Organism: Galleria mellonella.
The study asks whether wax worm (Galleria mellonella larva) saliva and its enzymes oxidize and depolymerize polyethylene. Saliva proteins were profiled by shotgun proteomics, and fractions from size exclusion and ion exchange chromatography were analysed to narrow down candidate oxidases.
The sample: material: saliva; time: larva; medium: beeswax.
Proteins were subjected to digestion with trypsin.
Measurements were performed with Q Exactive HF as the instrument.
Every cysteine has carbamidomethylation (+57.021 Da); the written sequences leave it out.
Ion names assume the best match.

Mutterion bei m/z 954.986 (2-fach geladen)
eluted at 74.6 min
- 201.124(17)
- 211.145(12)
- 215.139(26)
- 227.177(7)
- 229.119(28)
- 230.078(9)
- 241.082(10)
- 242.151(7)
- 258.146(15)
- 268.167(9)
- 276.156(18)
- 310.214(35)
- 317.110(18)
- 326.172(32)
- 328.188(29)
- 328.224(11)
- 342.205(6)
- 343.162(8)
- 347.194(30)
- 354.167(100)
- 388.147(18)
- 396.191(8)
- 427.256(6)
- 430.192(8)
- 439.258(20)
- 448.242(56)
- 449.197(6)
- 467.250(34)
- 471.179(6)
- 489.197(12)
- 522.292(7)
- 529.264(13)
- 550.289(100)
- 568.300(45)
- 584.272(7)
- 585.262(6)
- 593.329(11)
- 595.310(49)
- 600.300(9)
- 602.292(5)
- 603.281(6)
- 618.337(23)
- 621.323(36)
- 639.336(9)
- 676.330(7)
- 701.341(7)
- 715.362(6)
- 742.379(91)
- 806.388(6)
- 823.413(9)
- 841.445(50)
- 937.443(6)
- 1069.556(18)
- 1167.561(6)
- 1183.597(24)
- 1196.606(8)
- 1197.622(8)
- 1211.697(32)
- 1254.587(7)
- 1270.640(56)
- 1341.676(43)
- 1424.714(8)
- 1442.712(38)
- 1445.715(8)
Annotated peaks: y2 +EK 276.16, y3 +A 347.19, y4 +T 448.24, y5 +F 595.31, y6 +F 742.38, y7 +V 841.45, y9 +DI 1069.56, y10 +N 1183.60, y11 +S 1270.64, y12 +A 1341.68, y13 +T 1442.71, b2 +[Gln->pyro-Glu]-QE 241.08, b3 +I 354.17, b4 +L 467.25, b5 +T 568.30, b6 +A 639.34, y2-H2O 258.15, y13-H2O 1424.71, b5-H2O 550.29, b6-H2O 621.32, a3 326.17, a4 439.26, internal DI-CO 201.12, internal LT 215.14, internal IL 227.18, internal DI 229.12, internal ND 230.08, internal ILT-H2O 310.21, internal SND 317.11, internal DIV 328.19, internal ILT 328.22, internal NDI 343.16, internal ASND 388.15, internal FFT 396.19, internal SNDI 430.19
Suggested sequence: [Gln->pyro-Glu]-QEILTASNDIVFFTAEK
Confidence: 99%
Theoretical neutral mass: 1907.9517 Da
Share of listed intensity explained: 81%
Cleavages seen: 13 of 16
Protein match: Apolipophorin isoform X1 (LOC113521068, A0A6J1X726)
Residues: 904-920
Species: Galleria mellonella
Neutral mass: 1907.957 Da